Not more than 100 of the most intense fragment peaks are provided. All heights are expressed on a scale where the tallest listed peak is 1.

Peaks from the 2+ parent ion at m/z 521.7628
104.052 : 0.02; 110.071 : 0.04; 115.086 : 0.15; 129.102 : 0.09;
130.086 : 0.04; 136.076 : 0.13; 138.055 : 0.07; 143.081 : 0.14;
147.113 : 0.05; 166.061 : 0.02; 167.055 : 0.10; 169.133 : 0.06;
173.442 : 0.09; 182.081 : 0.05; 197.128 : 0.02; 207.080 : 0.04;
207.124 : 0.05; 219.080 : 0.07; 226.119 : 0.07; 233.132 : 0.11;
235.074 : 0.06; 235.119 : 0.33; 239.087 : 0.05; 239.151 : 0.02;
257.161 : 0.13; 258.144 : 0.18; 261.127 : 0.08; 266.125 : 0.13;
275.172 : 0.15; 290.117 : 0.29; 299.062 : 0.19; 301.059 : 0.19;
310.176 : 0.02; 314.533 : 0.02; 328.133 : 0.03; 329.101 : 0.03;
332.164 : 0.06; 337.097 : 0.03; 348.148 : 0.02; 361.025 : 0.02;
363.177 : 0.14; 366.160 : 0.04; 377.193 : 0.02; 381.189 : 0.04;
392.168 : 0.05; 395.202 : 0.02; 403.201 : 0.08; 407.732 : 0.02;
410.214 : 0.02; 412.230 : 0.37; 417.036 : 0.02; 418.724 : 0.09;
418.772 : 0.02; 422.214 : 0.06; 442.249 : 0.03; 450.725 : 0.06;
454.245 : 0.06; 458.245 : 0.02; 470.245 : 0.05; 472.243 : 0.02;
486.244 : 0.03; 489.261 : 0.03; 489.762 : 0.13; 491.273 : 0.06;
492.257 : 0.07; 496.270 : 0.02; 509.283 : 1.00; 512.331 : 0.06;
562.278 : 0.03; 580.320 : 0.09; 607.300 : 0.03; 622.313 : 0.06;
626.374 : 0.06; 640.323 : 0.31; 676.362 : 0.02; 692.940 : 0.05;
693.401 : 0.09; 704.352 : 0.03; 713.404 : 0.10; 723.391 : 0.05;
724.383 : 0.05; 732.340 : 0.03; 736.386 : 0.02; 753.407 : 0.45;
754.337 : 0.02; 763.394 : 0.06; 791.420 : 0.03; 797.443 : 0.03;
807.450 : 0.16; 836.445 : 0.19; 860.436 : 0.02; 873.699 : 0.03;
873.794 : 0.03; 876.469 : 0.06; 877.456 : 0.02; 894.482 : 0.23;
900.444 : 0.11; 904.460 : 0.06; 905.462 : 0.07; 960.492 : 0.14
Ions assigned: y1 = 147.11, y2 = 275.17, y3 = 412.23, y4 = 509.28, y5 = 640.32, y6 = 753.41, y7 = 900.44, y7++ = 450.73, y8++ = 486.24, b2 = 143.08, b3 = 290.12, b4 = 403.20, y1-H2O = 129.10, y1-NH3 = 130.09, y2-H2O = 257.16, y2-NH3 = 258.14, y3-NH3 = 395.20, y4-H2O = 491.27, y4-NH3 = 492.26, y6-NH3 = 736.39, y7-CH4SO = 836.45, y7-CH4SO++ = 418.72, y8-CH4SO++ = 454.25, b3-CH4SO = 226.12, b5-CH4SO = 470.25, b7-CH4SO = 704.35, a2 = 115.09, parent-CH4SO++ = 489.76, int. PH-CO = 207.12, int. AM(+15.99) = 219.08, int. M(+15.99)L-CO = 233.13, int. PH = 235.12, int. M(+15.99)L = 261.13, int. HQ = 266.13, int. AM(+15.99)L = 332.16, int. PHQ = 363.18, int. MPH = 366.16, int. M(+15.99)LM = 392.17, imm(M) = 104.05, imm(H) = 110.07
Proposed peptides:
  AAM(+15.99)LMPHQK: 99%
Mods: oxidation on M3
Theoretical neutral mass: 1041.5100 Da
Precursor mass error: +1.0 ppm
Matched intensity: 63%
Bonds covered: 8 of 8
Observed mass: 1041.511 Da
Order not shown by the fragments: none

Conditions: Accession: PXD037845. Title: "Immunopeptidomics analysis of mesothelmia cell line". The sample derives from Homo sapiens. No protease was used to prepare these peptides. Spectra were acquired on Orbitrap Fusion.